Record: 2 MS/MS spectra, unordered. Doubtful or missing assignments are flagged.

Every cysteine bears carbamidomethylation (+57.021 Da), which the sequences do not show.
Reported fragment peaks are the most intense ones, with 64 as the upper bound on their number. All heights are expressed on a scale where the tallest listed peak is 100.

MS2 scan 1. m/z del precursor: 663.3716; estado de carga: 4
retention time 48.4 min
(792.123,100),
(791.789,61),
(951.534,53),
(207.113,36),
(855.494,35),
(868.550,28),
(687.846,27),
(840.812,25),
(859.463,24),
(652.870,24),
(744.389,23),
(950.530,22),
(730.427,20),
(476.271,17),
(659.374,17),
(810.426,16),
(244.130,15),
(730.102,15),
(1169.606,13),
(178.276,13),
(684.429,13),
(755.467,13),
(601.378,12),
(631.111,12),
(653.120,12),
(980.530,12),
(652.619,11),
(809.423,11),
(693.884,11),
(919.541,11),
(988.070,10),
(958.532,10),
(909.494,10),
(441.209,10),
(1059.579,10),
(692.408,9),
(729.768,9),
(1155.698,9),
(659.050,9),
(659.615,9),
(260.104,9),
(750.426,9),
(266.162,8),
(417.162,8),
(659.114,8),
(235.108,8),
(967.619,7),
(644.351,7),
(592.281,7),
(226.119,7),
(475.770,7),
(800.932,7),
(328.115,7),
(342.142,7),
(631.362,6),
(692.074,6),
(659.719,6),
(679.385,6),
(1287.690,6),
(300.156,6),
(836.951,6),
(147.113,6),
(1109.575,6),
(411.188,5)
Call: (+43.01)-SFGELVHKPLLVDLTVEEGQRLK
Assignment confidence: 55%
Also possible: none of these 45%
Assignments: y21+++ iso1 = 792.12, y21+++ = 791.79, y15++ = 855.49, y22+++ = 840.81, y7+ = 859.46, y6+ = 730.43, y19+++ iso1 = 730.10, y5+ = 601.38, y12++ = 693.88, y16++ = 919.54, y17++ = 988.07, y8+ = 958.53, y9+ = 1059.58, y18+++ iso1 = 692.41, y19+++ = 729.77, y17+++ = 659.05, b2-H2O+ = 260.10, y13++ = 750.43, p-NH3++++ = 659.11, y11++ = 644.35, y18+++ = 692.07, y11+ = 1287.69, int. GEL = 300.16, y1+ = 147.11, b20-NH3++ = 1109.58

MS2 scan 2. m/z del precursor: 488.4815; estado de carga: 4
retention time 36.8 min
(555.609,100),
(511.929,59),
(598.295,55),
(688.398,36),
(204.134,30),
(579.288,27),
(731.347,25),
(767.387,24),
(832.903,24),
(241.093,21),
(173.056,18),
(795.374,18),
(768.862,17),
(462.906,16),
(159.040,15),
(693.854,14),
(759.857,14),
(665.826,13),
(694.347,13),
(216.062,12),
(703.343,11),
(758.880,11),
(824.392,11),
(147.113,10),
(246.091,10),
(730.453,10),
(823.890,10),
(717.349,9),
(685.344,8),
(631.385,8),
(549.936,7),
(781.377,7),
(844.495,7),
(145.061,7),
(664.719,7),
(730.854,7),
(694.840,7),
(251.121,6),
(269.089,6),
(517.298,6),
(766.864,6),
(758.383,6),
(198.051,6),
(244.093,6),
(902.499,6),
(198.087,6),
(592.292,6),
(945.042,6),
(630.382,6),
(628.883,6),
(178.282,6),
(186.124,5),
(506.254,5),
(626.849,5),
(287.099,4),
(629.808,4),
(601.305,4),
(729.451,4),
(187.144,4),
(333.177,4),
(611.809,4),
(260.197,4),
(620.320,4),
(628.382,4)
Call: (+43.01)-DGAMFFHWRRAAEEGK
Assignment confidence: 80%
Also possible: none of these 20%
Assignments: y13+++ = 555.61, y12+++ = 511.93, y15+++ = 598.30, y2+ = 204.13, y14+++ = 579.29, y12++ = 767.39, y13++ = 832.90, y11+++ = 462.91, b1+ = 159.04, y11++ = 693.85, b2+ = 216.06, y12-NH3++ = 758.88, y13-NH3++ = 824.39, y1+ = 147.11, y11-NH3++ = 685.34, b3-H2O+ = 269.09, y12-H2O++ = 758.38, b2-H2O+ = 198.05, y2-H2O+ = 186.12, b3+ = 287.10, y3+ = 333.18, y10-NH3++ = 611.81, y10++ = 620.32

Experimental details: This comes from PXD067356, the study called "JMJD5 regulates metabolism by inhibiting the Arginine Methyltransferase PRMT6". The study covers Homo sapiens and Mus musculus. Sample conditions: genotype: JMJD5 wild type. Enzymatic digestion was performed using trypsin. Mass spectrometer Orbitrap Fusion Lumos, fragmentation HCD.